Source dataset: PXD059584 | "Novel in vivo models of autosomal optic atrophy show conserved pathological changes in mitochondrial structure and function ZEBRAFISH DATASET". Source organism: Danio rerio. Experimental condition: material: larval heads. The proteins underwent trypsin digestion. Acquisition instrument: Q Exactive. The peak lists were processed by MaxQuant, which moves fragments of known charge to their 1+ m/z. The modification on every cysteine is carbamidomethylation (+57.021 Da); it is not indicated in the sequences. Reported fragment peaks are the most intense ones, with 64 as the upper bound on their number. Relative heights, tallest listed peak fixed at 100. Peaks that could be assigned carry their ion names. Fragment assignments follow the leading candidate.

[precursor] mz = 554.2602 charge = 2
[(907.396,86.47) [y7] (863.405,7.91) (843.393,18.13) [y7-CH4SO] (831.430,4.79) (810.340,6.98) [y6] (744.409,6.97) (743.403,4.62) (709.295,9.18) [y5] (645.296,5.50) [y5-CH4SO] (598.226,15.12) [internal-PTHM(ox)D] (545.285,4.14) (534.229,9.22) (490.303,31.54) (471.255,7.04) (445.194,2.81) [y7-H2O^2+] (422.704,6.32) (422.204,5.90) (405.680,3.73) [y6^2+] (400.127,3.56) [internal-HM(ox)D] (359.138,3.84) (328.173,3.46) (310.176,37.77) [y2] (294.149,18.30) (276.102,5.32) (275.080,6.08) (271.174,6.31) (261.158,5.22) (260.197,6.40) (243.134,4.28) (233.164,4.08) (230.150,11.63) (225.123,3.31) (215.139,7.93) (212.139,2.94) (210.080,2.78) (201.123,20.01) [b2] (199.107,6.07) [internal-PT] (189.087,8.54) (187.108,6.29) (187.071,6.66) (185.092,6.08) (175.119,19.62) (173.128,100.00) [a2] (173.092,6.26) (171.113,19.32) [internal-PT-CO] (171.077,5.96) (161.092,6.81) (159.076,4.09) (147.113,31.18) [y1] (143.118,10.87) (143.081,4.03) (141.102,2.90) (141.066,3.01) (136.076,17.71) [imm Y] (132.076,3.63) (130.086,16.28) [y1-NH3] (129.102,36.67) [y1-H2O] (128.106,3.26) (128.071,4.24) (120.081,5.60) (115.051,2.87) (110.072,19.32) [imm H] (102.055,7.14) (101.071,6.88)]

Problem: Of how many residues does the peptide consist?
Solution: 9 residues in total.

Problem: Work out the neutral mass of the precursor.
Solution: 1106.506 Da, from (m/z − 1.00728) × 2.

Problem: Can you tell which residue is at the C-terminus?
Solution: Lysine [K].

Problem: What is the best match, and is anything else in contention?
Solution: SIPTHM(ox)DYK
Reliability: 0.98
Other possibilities: none